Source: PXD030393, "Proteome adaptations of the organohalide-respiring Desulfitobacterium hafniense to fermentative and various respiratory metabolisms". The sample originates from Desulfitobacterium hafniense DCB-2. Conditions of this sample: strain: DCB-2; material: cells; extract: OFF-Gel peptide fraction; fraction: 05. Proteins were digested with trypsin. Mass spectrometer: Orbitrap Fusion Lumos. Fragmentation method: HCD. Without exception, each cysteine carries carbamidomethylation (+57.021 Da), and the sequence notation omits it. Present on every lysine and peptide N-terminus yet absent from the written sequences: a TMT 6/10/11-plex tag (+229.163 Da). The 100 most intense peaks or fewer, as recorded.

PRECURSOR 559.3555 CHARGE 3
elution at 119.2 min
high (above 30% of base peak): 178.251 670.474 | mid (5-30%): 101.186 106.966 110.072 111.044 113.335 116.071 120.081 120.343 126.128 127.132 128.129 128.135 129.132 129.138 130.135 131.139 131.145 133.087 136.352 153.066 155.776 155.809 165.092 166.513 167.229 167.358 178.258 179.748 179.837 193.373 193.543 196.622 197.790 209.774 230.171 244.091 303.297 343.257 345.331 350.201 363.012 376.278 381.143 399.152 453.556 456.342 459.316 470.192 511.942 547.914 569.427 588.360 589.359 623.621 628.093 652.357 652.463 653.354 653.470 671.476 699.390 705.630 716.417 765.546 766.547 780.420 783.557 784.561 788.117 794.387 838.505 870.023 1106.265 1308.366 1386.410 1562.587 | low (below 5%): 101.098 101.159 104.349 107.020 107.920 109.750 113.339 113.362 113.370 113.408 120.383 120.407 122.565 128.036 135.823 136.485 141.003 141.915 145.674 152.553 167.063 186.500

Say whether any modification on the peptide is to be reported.
Yes, list oxidation on M9.

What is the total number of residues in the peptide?
It has 10 residues.

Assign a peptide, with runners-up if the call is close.
LILTLIQEM(+15.99)K
Match probability: 0.99

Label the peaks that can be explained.
126.128 tag reporter, 127.132 tag reporter, 128.129 tag reporter, 128.135 tag reporter, 129.132 tag reporter, 129.138 tag reporter, 130.135 tag reporter, 131.139 tag reporter, 131.145 tag reporter, 230.171 cleaved tag, 343.257 b1, 376.278 y1, 456.342 b2, 459.316 y2-CH4SO, 569.427 b3, 588.360 y3-CH4SO, 589.359 y3-CH4SO M+1, 652.357 y3, 652.463 b4-H2O, 653.470 b4-H2O M+1, 670.474 b4, 671.476 b4 M+1, 716.417 y4-CH4SO, 765.546 b5-H2O, 766.547 b5-H2O M+1, 780.420 y4, 783.557 b5, 784.561 b5 M+1

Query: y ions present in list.
y1, y3 and y4.

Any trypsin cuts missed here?
The peptide contains none.

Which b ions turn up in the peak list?
b1, b2, b3, b4 and b5.

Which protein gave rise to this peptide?
Acetyl-CoA acetyltransferase (Dhaf_3545, B8FQA2), residues 357 to 366.